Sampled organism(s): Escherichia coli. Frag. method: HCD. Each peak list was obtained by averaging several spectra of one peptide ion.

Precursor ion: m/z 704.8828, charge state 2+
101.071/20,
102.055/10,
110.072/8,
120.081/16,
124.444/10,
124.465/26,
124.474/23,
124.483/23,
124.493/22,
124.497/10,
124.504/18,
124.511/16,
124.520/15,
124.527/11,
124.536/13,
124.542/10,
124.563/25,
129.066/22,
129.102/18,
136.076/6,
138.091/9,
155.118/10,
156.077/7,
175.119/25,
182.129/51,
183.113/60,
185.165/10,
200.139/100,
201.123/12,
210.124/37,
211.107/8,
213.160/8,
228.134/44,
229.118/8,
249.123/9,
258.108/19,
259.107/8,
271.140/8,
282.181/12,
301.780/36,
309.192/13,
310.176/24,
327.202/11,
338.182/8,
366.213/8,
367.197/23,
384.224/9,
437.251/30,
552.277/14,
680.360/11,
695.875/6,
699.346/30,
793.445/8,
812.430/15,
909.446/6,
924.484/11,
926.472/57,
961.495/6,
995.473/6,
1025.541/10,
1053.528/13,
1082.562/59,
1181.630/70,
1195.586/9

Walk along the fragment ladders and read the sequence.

Given a precursor m/z of 704.8828 and a charge of 2+, the neutral mass equals 1407.751 Da.

y-ion ladder, read starting at the C-terminus, from H2O plus a proton (19.018):
y1 175.119: +156.101 = R
y2 338.182: +163.063 = Y
y3 437.251: +99.069 = V
y4 552.277: +115.026 = D
y5 699.346: +147.069 = F
y6 812.430: +113.084 = L/I
y7 926.472: +114.042 = N
y8 1025.541: +99.069 = V
y9 1082.562: +57.021 = G
y10 1181.630: +99.068 = V
MH+ exceeds the last y ion by 227.13, corresponding to a gap that may be A + R, or L/I + N, or Q + V (this step gives no order)

b-ion series, N-terminus onward, starting at 1.007 (a proton):
b2 228.134: +227.127 = a gap that may be A + R, or L/I + N, or Q + V (this step gives no order)
b3 327.202: +99.068 = V
b4 384.224: +57.022 = G

So far the sequence reads (227.127 Da)VGVNLFDVYR, with masses in place of the unread parts. Mass does not tell L from I, so L stands for either.

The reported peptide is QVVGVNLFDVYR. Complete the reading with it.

QV accounts for the 227.127 gap (calc. 227.127).
Its calculated mass is 1407.751 Da, and the precursor gives 1407.751.

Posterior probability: 99%
Peak annotations:
y1 175.119
y2 338.182
y3 437.251
y4 552.277
y5 699.346
y6 812.430
y7 926.472
y8 1025.541
y9 1082.562
y10 1181.630
b2 228.134
b3 327.202
b4 384.224
y7-NH3 909.446
b2-H2O 210.124
b2-NH3 211.107
b3-H2O 309.192
b3-NH3 310.176
b4-H2O 366.213
b4-NH3 367.197
a1 101.071
a2 200.139
precursor-H2O(2+) 695.875
int GVN 271.140
F immonium 120.081
Y immonium 136.076